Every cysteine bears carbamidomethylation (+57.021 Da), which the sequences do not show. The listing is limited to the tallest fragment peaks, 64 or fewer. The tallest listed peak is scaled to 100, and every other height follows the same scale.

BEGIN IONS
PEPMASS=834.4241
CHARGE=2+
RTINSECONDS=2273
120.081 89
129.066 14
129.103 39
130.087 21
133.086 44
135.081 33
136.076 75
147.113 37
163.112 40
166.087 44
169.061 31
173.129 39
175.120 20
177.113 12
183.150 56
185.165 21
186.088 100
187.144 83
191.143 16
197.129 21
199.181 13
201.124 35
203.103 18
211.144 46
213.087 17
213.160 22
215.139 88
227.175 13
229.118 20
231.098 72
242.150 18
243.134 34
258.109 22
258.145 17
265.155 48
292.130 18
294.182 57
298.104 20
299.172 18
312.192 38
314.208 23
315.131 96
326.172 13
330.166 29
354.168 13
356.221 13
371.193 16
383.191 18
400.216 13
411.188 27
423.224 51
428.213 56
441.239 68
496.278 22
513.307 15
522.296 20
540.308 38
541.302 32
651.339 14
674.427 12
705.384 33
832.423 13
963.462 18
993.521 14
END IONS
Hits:
  GQELIYAGMPITEVF (almost certain, 99%)
Modified residues: none | Mass error: +3.6 ppm | Cleavages seen: 8 of 14 | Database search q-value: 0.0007 | Protein: ATP-citrate synthase (ACLY, P53396) | Neutral mass: 1666.834 Da
Ions assigned:
y(1) 166.087
y(2) 265.155
y(6) 705.384
b(2) 186.088
b(3) 315.131
b(4) 428.213
b(5) 541.302
b(8) 832.423
b(9) 963.462
b(2)-NH3 169.061
b(3)-NH3 298.104
b(4)-NH3 411.188
a(5) 513.307
internal YAG 292.130
internal PIT-H2O 294.182
internal PIT 312.192
internal TEV 330.166
internal ELI 356.221
internal QEL 371.193
internal PITE 441.239
imm. F 120.081
imm. Y 136.076

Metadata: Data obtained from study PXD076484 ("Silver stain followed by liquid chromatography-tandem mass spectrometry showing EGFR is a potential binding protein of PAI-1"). Sample species: Homo sapiens. The digestion used trypsin. Instrument and fragmentation method: Q Exactive Plus, HCD.